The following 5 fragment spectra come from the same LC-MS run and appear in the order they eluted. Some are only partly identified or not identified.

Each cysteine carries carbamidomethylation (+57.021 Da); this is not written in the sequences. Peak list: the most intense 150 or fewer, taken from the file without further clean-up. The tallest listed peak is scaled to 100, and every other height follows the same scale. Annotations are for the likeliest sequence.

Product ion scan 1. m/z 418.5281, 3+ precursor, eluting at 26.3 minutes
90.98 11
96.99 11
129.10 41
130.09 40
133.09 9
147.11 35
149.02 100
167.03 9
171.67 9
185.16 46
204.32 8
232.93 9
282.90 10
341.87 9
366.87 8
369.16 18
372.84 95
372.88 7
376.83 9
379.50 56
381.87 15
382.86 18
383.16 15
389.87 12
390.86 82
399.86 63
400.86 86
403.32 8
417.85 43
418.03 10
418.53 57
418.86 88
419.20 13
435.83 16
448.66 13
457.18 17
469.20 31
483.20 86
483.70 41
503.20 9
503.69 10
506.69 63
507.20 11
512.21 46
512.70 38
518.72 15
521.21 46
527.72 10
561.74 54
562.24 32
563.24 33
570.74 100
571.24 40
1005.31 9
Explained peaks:
- y11²⁺, 570.74
- precursor³⁺ 13C, 418.86
- precursor³⁺, 418.53
- y11-H2O²⁺, 561.74
- a2, 185.16
- y10-H2O²⁺, 512.21
- y10²⁺, 521.21
- y1-H2O, 129.10
- y11²⁺ 13C, 571.24
- y1-NH3, 130.09
- y1, 147.11
- y9²⁺, 457.18
- precursor³⁺ 13C2, 419.20
Interpretation: IVQAEGEAEAAK + a calcium ion in place of two protons (+37.947 Da) (site open), 40%

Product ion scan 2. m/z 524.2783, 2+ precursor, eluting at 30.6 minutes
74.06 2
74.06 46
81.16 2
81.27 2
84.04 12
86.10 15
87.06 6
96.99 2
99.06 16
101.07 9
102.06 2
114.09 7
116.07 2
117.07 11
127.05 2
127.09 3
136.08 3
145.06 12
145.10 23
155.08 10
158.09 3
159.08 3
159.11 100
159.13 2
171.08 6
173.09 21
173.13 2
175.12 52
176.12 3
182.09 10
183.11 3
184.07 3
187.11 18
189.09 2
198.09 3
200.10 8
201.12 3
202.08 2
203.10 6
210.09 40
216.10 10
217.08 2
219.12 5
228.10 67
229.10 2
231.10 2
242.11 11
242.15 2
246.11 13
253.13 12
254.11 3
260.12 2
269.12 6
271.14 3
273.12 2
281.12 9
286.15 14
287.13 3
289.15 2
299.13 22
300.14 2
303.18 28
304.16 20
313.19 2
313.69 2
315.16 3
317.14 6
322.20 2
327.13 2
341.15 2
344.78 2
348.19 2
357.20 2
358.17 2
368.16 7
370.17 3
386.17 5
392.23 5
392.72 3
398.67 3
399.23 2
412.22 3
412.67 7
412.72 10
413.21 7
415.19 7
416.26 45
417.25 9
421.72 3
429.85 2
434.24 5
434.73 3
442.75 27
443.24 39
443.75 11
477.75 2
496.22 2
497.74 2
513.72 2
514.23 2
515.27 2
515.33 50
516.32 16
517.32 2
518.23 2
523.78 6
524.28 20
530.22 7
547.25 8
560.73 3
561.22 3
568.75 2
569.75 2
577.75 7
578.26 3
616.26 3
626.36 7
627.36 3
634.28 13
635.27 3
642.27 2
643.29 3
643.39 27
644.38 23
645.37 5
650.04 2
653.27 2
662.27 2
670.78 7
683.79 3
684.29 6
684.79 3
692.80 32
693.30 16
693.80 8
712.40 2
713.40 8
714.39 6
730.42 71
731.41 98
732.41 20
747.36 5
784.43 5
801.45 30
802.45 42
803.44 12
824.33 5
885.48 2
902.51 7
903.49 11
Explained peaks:
- y6, 730.42
- b3-H2O, 228.10
- y1, 175.12
- y4, 515.33
- imm. T, 74.06
- y3, 416.26
- y8-NH3²⁺, 443.24
- y7, 801.45
- y2, 303.18
- y5, 643.39
- y8-H2O²⁺, 442.75
- int TA-CO, 145.10
- b4-H2O, 299.13
- int TA, 173.09
- imm. L/I, 86.10
- y2-NH3, 286.15
- b3, 246.11
- imm. Q-NH3, 84.04
- b2, 145.06
- y8-NH3²⁺ 13C, 443.75
- int STA-H2O, 242.11
- a2, 117.07
- int TA-H2O, 155.08
- int SQ, 216.10
- imm. Q, 101.07
- y6-NH3, 713.40
- y5-NH3, 626.36
- y8, 902.51
- int ST-H2O, 171.08
- b4, 317.14
- int ASQ-H2O, 269.12
- y7-H2O²⁺, 392.23
- b5-H2O, 386.17
- y7-NH3, 784.43
- y5-NH3 13C, 627.36
- int SQV, 315.16
- int ASQ, 287.13
- y1 13C, 176.12
- y1-NH3, 158.09
- int SQ-H2O, 198.09
- int AS, 159.08
- y7-NH3²⁺, 392.72
- int STA, 260.12
- y6-H2O, 712.40
- y3-NH3, 399.23
- b3-H2O 13C, 229.10
- precursor-NH3²⁺, 515.27
- int LQ, 242.15
- a4, 289.15
- y8-NH3, 885.48
- y5-NH3²⁺, 313.69
- y5²⁺, 322.20
- b4-H2O 13C, 300.14
- y6-NH3²⁺, 357.20
- int ST, 189.09
- b2-H2O, 127.05
Interpretation: GSTASQVLQR selected as M+1, 85%
PTMs: none; Elemental formula: C42H75N15O16; From protein: Solute carrier family 25 member 3 (Slc25a3, Q8VEM8)

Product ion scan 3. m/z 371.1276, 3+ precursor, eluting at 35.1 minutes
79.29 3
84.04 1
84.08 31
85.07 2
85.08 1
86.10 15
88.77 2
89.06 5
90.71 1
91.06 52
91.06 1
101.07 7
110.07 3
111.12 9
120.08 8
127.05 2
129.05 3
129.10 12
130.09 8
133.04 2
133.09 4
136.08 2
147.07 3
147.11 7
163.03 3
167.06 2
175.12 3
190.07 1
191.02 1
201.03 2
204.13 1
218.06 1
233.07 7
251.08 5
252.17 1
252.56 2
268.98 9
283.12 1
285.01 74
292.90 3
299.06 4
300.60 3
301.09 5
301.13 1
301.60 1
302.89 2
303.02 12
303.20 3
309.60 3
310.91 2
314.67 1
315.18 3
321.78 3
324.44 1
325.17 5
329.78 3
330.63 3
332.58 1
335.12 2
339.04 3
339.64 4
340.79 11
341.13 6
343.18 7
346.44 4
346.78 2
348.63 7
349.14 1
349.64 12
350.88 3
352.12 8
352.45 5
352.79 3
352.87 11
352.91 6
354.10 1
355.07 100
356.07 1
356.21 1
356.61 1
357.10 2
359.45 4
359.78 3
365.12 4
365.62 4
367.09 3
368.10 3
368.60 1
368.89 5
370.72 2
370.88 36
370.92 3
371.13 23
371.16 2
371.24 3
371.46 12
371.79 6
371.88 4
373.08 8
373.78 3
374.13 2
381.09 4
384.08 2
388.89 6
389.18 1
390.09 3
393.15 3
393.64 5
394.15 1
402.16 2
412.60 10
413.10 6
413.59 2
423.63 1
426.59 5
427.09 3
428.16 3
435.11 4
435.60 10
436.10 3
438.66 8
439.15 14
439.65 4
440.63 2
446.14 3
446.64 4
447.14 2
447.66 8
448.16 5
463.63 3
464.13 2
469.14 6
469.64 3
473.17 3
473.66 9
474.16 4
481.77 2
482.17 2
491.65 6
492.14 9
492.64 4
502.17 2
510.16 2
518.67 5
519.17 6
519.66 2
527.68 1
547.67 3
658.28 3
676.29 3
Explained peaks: nothing assigned
Interpretation: unknown

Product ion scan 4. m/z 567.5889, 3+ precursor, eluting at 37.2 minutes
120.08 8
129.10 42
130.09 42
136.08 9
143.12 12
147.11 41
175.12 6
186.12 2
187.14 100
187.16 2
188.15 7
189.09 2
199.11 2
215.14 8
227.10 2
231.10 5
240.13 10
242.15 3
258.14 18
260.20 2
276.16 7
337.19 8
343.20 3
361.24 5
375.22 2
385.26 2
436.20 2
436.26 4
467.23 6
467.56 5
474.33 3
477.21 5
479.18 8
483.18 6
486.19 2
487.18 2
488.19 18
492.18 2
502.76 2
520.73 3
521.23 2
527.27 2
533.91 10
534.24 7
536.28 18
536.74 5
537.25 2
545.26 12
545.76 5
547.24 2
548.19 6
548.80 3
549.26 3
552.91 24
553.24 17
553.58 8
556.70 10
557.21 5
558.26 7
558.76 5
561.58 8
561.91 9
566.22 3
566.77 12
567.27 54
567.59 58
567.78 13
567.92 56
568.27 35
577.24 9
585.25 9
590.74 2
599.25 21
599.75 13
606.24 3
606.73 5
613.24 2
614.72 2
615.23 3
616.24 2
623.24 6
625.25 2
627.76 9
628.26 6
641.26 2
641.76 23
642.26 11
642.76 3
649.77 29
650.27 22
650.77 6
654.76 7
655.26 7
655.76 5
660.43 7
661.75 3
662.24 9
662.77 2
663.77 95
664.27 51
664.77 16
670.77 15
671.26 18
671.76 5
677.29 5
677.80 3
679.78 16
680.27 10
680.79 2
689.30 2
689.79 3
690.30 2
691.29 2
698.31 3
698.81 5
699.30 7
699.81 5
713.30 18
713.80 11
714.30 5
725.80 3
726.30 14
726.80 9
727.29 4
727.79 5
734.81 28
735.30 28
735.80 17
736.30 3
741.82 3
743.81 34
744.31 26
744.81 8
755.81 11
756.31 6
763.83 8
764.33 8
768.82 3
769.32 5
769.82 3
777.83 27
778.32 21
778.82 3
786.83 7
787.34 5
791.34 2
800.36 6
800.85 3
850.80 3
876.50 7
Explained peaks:
- a2, 187.14
- precursor³⁺, 567.59
- precursor³⁺ 13C, 567.92
- y1-H2O, 129.10
- y1-NH3, 130.09
- y1, 147.11
- y12²⁺, 743.81
- y12-H2O²⁺, 734.81
- y12-H2O²⁺ 13C, 735.30
- y12²⁺ 13C, 744.31
- y2-H2O, 258.14
- int NVCN, 488.19
- y5, 671.26
- y12-H2O²⁺ 13C2, 735.80
- y11²⁺, 679.78
- y11²⁺ 13C, 680.27
- y13³⁺, 533.91
- precursor-NH3³⁺, 561.91
- b2, 215.14
- y12²⁺ 13C2, 744.81
- precursor-H2O³⁺, 561.58
- y2, 276.16
- a2 13C, 188.15
- y13³⁺ 13C, 534.24
- y13²⁺, 800.36
- y10²⁺, 623.24
- y12-H2O²⁺ 13C3, 736.30
- b3, 343.20
- y13²⁺ 13C, 800.85
- y3, 375.22
Interpretation: TIQLNVCNSEEVEK with a potassium ion in place of a proton (+37.956 Da); the site is not settled, 90%
From protein: D-beta-hydroxybutyrate dehydrogenase, mitochondrial (Bdh1, Q80XN0)

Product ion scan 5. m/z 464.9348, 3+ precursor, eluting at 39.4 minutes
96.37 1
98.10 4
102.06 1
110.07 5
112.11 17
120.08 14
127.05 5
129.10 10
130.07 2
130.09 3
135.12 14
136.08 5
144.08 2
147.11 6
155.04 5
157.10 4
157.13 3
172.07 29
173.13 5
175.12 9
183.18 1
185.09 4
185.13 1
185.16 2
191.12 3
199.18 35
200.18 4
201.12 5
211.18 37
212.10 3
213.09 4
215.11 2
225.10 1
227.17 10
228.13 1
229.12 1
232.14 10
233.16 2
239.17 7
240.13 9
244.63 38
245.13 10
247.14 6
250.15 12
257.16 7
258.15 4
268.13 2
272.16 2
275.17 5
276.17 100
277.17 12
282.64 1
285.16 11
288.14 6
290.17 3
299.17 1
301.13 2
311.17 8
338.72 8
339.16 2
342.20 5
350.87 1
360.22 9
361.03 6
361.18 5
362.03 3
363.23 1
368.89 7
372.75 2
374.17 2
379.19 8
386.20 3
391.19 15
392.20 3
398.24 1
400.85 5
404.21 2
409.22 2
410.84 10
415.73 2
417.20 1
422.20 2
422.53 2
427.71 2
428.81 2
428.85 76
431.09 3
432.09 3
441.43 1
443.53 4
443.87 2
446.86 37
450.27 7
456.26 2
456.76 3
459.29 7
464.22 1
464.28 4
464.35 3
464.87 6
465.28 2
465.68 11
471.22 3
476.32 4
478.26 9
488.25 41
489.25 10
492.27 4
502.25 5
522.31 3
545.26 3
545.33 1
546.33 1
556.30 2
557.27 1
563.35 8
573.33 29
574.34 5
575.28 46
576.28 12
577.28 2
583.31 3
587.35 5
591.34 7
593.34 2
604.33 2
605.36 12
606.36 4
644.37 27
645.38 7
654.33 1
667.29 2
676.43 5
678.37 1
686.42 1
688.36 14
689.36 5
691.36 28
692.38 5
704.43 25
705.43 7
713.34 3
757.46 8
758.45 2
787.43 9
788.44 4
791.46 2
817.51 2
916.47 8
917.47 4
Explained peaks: nothing assigned
Interpretation: unassigned

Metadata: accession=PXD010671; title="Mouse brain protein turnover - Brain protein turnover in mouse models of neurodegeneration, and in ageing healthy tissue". This one is from Mus musculus. Sample details: medium: heavy lysine (13C6-lysine) diet. Proteins were proteolysed with trypsin. Setup: Q Exactive, HCD.